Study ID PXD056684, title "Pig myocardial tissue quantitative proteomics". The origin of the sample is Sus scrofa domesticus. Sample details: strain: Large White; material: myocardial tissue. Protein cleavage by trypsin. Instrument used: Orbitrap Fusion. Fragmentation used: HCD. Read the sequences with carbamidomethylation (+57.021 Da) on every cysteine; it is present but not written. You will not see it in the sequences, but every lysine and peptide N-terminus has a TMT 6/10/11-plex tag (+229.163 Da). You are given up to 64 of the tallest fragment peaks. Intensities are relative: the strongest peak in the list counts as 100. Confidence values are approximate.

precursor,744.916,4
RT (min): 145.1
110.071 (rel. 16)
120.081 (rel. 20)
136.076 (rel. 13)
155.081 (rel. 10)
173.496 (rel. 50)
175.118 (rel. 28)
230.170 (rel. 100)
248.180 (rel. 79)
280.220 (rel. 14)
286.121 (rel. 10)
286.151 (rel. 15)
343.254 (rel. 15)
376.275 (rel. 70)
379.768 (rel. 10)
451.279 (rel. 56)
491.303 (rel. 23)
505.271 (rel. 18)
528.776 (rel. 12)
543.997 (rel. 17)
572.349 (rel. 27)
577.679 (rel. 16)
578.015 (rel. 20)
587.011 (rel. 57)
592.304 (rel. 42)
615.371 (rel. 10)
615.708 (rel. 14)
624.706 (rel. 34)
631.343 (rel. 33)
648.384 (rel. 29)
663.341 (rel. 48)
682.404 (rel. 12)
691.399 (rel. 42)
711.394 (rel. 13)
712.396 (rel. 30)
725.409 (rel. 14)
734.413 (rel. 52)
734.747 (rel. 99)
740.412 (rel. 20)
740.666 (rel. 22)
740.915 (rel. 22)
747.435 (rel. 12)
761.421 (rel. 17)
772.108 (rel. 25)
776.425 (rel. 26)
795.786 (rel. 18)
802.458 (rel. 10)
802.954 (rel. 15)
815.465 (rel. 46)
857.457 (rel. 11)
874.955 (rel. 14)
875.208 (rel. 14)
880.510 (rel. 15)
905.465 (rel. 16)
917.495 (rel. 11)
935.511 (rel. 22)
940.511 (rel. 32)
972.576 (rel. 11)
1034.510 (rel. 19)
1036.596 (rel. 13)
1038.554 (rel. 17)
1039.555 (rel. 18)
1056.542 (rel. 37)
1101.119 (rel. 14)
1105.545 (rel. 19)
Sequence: KQADLEKEELAEELASSVSGR (very strong, 99%)
Modified residues: only the fixed ones; Elemental formula: C119[13C]12H221N30[15N]3O44; Calculated monoisotopic mass: 2975.6384 Da; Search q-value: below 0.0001; Precursor neutral mass: 2975.635 Da; Order not shown by the fragments: K1-D4, L5-E6, K7-E8, S17-G20
Identified fragments:
110.071 (rel. 16) (n/a)
120.081 (rel. 20) (n/a)
136.076 (rel. 13) (n/a)
155.081 (rel. 10) (n/a)
173.496 (rel. 50) (n/a)
175.118 (rel. 28) (y1)
230.170 (rel. 100) (whole tag)
248.180 (rel. 79) (n/a)
280.220 (rel. 14) (n/a)
286.121 (rel. 10) (n/a)
286.151 (rel. 15) (n/a)
343.254 (rel. 15) (n/a)
376.275 (rel. 70) (n/a)
379.768 (rel. 10) (n/a)
451.279 (rel. 56) (b4++)
491.303 (rel. 23) (n/a)
505.271 (rel. 18) (y5)
528.776 (rel. 12) (n/a)
543.997 (rel. 17) (b8+++)
572.349 (rel. 27) (n/a)
577.679 (rel. 16) (n/a)
578.015 (rel. 20) (n/a)
587.011 (rel. 57) (b9+++)
592.304 (rel. 42) (y6)
615.371 (rel. 10) (n/a)
615.708 (rel. 14) (n/a)
624.706 (rel. 34) (b10+++)
631.343 (rel. 33) (n/a)
648.384 (rel. 29) (b11+++)
663.341 (rel. 48) (y7)
682.404 (rel. 12) (n/a)
691.399 (rel. 42) (b12+++)
711.394 (rel. 13) (n/a)
712.396 (rel. 30) (n/a)
725.409 (rel. 14) (n/a)
734.413 (rel. 52) (b13+++)
734.747 (rel. 99) (b13+++ M+1)
740.412 (rel. 20) (prec-H2O++++)
740.666 (rel. 22) (prec-NH3++++)
740.915 (rel. 22) (prec-NH3++++ M+1)
747.435 (rel. 12) (n/a)
761.421 (rel. 17) (n/a)
772.108 (rel. 25) (b14+++)
776.425 (rel. 26) (y8)
795.786 (rel. 18) (b15+++)
802.458 (rel. 10) (n/a)
802.954 (rel. 15) (n/a)
815.465 (rel. 46) (n/a)
857.457 (rel. 11) (n/a)
874.955 (rel. 14) (n/a)
875.208 (rel. 14) (n/a)
880.510 (rel. 15) (n/a)
905.465 (rel. 16) (y9)
917.495 (rel. 11) (y15++)
935.511 (rel. 22) (n/a)
940.511 (rel. 32) (n/a)
972.576 (rel. 11) (n/a)
1034.510 (rel. 19) (y10)
1036.596 (rel. 13) (b12++)
1038.554 (rel. 17) (y17++)
1039.555 (rel. 18) (n/a)
1056.542 (rel. 37) (n/a)
1101.119 (rel. 14) (b13++)
1105.545 (rel. 19) (y11)